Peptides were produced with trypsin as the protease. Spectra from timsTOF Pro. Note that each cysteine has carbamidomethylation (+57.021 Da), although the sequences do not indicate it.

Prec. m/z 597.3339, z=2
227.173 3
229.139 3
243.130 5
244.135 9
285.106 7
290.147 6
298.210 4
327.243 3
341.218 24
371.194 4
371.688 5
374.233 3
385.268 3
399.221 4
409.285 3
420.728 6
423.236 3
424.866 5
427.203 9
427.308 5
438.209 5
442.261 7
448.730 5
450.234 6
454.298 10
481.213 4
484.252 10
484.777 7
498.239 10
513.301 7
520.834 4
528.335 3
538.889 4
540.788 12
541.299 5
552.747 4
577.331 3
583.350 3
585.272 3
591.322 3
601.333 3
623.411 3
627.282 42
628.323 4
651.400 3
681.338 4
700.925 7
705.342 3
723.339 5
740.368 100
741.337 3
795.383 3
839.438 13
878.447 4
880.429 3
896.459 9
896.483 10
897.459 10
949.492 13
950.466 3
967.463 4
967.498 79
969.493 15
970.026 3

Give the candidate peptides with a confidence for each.
LLAGVLEAHDR - 0.99

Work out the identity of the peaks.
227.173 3 b2
229.139 3 n/a
243.130 5 n/a
244.135 9 n/a
285.106 7 n/a
290.147 6 y2
298.210 4 b3
327.243 3 n/a
341.218 24 int. LAGV
371.194 4 n/a
371.688 5 n/a
374.233 3 n/a
385.268 3 n/a
399.221 4 int. GVLE
409.285 3 n/a
420.728 6 n/a
423.236 3 n/a
424.866 5 n/a
427.203 9 y3
427.308 5 n/a
438.209 5 n/a
442.261 7 n/a
448.730 5 y8++
450.234 6 n/a
454.298 10 b5
481.213 4 y4-NH3
484.252 10 y9++
484.777 7 n/a
498.239 10 y4
513.301 7 n/a
520.834 4 n/a
528.335 3 n/a
538.889 4 n/a
540.788 12 y10++
541.299 5 n/a
552.747 4 n/a
577.331 3 n/a
583.350 3 n/a
585.272 3 n/a
591.322 3 n/a
601.333 3 n/a
623.411 3 n/a
627.282 42 y5
628.323 4 n/a
651.400 3 n/a
681.338 4 n/a
700.925 7 n/a
705.342 3 n/a
723.339 5 y6-NH3
740.368 100 y6
741.337 3 n/a
795.383 3 n/a
839.438 13 y7
878.447 4 y8-H2O
880.429 3 n/a
896.459 9 y8
896.483 10 n/a
897.459 10 n/a
949.492 13 y9-H2O
950.466 3 y9-NH3
967.463 4 n/a
967.498 79 y9
969.493 15 n/a
970.026 3 n/a

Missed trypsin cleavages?
It has none.

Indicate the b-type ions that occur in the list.
b2, b3 and b5.

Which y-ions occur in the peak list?
y2, y3, y4, y5, y6, y7, y8, y9 and y10.